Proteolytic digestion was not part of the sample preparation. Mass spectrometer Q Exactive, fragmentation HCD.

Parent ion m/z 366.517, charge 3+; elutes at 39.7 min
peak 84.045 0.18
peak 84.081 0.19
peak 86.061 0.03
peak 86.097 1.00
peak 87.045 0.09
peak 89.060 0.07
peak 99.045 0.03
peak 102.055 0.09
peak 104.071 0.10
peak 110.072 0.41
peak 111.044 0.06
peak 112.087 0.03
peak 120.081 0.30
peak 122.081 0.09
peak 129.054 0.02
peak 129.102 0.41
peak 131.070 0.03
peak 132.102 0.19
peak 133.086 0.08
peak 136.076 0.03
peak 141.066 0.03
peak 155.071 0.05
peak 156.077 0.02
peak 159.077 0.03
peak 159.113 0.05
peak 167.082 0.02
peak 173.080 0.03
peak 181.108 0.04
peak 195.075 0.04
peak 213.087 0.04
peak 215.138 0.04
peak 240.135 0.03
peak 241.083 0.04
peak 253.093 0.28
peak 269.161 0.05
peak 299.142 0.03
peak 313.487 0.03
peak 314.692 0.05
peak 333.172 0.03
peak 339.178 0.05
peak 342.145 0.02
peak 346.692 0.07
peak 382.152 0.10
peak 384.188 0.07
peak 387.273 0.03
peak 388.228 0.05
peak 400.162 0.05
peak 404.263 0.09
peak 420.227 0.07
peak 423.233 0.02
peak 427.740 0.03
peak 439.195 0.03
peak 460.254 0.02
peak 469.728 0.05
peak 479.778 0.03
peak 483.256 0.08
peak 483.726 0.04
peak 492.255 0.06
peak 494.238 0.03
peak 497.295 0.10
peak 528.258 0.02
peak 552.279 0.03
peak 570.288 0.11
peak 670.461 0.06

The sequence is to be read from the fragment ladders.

For the precursor at m/z 366.517 in charge state 3+, the neutral mass is 1096.529 Da.

For the y series, read from the C-terminus and start from water plus a proton (19.018):
y1 132.102: +113.084 = L/I
y2 269.161: +137.059 = H
y3 384.188: +115.027 = D
y4 483.256: +99.068 = V
y5 570.288: +87.032 = S
From the final y ion to the full peptide (MH+): 527.25 = a gap, left open

Reading from the N-terminal end, the b series starts at a proton (1.007):
b2 253.093: +252.086 = perhaps D + H (order unknown)
b3 400.162: +147.069 = F
b4 528.258: +128.096 = K

The steps fix <gap 252.086>FKSVDHL, where a mass stands for residues that they leave open. Any L could be I.

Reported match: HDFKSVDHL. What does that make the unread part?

252.086 Da is HD, whose residues add up to 252.086.
The peptide's calculated mass is 1096.530 Da.

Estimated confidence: near certain
Labelled peaks:
84.081: imm K-NH3
86.097: imm L/I
110.072: imm H
120.081: imm F
132.102: y1
253.093: b2
269.161: y2
299.142: b5-H2O++
382.152: b3-H2O
384.188: y3
400.162: b3
423.233: y7++
439.195: internal SVDH
483.256: y4
483.726: b8++
528.258: b4
552.279: y5-H2O
570.288: y5